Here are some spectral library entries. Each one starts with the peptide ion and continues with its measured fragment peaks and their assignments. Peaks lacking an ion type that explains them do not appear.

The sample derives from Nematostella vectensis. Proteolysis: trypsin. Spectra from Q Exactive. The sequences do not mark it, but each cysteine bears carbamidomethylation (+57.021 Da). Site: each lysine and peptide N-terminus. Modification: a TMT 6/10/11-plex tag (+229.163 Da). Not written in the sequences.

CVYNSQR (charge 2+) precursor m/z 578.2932
101.071[149] immonium Q
112.087[211] immonium R-NH3
133.043[34] immonium C(cam)
136.075[304] immonium Y
157.108[37] y1-H2O
158.091[244] y1-NH3
175.118[999] y1
198.086[34] internal-SQ-H2O
202.081[67] internal-NS
216.097[89] internal-SQ
230.170[896] intact tag
278.113[71] internal-YN
286.151[102] y2-NH3
303.175[61] y2
362.205[225] a1
365.144[34] internal-YNS
373.182[94] y3-NH3
390.200[567] b1
461.273[131] a2
487.227[101] y4-NH3
489.268[616] b2
504.252[99] y4
624.331[61] a3
650.283[47] y5-NH3
652.331[457] b3
667.314[155] y5
738.379[87] a4
766.376[687] b4
825.413[133] a5
835.396[113] b5-H2O
853.405[204] b5
Reliability: very strong

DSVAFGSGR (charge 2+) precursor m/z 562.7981
112.087[284] immonium R-NH3
120.081[677] immonium F
145.060[56] internal-GS
157.108[51] y1-H2O
158.092[621] y1-NH3
175.118[863] y1
191.118[34] internal-AF-CO
215.113[274] y2-NH3
219.112[44] internal-AF
230.169[691] intact tag
232.140[72] y2
258.144[39] internal-SVA
302.145[174] y3-NH3
319.172[44] y3
345.196[492] b1
359.166[200] y4-NH3
376.193[138] y4
404.233[145] a2
414.217[38] b2-H2O
432.228[309] b2
503.301[213] a3
506.234[109] y5-NH3
513.285[37] b3-H2O
523.261[129] y5
531.296[483] b3
553.791[309] precursor-H2O 2+
574.336[78] a4
577.271[93] y6-NH3
594.297[292] y6
602.332[999] b4
693.365[120] y7
721.409[131] a5
749.400[350] b5
762.383[43] y8-H2O
780.398[997] y8
806.423[365] b6
865.456[72] a7
875.441[60] b7-H2O
893.453[195] b7
932.457[35] b8-H2O
Reliability: very strong